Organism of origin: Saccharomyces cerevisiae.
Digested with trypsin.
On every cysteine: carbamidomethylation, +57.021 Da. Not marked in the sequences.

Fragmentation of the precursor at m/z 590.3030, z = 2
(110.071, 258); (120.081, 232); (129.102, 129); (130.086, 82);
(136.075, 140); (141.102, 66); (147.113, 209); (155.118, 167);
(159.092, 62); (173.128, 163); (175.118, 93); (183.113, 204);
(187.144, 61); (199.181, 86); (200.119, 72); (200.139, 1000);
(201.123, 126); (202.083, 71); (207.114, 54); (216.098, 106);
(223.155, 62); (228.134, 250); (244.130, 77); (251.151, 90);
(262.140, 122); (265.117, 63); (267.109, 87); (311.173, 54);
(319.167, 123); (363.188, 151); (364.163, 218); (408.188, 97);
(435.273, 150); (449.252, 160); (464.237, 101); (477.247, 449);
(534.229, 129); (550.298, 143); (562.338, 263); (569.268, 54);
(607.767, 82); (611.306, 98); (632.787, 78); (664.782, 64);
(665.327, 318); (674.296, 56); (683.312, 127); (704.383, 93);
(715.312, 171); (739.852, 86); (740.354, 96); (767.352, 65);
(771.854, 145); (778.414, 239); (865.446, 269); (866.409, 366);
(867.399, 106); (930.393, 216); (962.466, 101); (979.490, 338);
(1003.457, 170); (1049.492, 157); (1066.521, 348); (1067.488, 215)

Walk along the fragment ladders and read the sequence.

Neutral precursor mass: 1178.591 Da, from m/z 590.3030 at charge 2+.

y ladder, starting at 19.018 for water plus a proton, read from the C-terminus:
y1 175.118: +156.100 = R
y3 435.273: +260.155 = a gap that could be F + L/I
y4 550.298: +115.025 = D
y5 665.327: +115.029 = D
y6 778.414: +113.087 = L/I
y7 865.446: +87.032 = S
y8 979.490: +114.044 = N
y9 1066.521: +87.031 = S
Going from the last y ion to the whole peptide (MH+): 113.08 = L/I

These steps get as far as LSNSLDD{260.155}R, leaving the gaps open. Each L may be isoleucine.

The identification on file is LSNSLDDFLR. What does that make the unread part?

- FL: calculated 260.152, observed 260.155
The peptide's calculated mass is 1178.593 Da.

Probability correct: 99%
Peak assignments: F immonium at 120.08, a2+ at 173.13, y1+ at 175.12, b2-H2O+ at 183.11, b2+ at 201.12, y3+ at 435.27, y4+ at 550.30, y5+ at 665.33, y6+ at 778.41, y7+ at 865.45, y8-NH3+ at 962.47, y8+ at 979.49, y9-NH3+ at 1049.49, y9+ at 1066.52